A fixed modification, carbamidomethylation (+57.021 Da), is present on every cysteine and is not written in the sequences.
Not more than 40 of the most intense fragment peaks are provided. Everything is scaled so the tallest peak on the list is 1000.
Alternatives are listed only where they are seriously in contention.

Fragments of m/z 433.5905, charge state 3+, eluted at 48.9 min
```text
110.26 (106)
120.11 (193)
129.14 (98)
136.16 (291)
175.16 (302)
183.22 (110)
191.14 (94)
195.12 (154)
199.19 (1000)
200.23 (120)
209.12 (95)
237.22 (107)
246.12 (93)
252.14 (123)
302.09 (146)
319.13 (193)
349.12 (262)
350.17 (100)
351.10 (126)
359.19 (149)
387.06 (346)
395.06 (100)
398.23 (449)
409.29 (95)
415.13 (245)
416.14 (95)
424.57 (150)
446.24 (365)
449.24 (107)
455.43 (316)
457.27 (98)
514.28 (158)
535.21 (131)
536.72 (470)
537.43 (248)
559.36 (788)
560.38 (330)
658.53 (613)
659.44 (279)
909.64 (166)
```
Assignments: 175.16 (y1) | 246.12 (y2) | 359.19 (y3) | 446.24 (y4) | 559.36 (y5) | 658.53 (y6) | 398.23 (y7 2+) | 909.64 (y9) | 455.43 (y9 2+) | 536.72 (y10 2+) | 209.12 (b2-H2O) | 199.19 (a2) | 110.26 (H immonium) | 136.16 (Y immonium) | 560.38 (y5 isotope) | 659.44 (y6 isotope)
First choice: LIYGGHVISLAR
Confidence: firm, 99%
PTMs: none | Elemental formula: C60H99N17O15 | Calculated monoisotopic mass: 1297.7507 Da | Cleavages seen: 9 of 11 | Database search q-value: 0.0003 | Neutral mass: 1297.750 Da | Residues whose order the peaks leave open: none

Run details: Sampled organism(s): Methylorubrum extorquens PA1. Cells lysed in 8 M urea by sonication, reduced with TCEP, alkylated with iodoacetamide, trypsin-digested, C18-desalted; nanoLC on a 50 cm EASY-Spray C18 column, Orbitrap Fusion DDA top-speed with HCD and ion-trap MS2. The protease here was trypsin. Which instrument and fragmentation? Orbitrap Fusion and HCD. The fragment scans are low resolution (about ±0.5 m/z).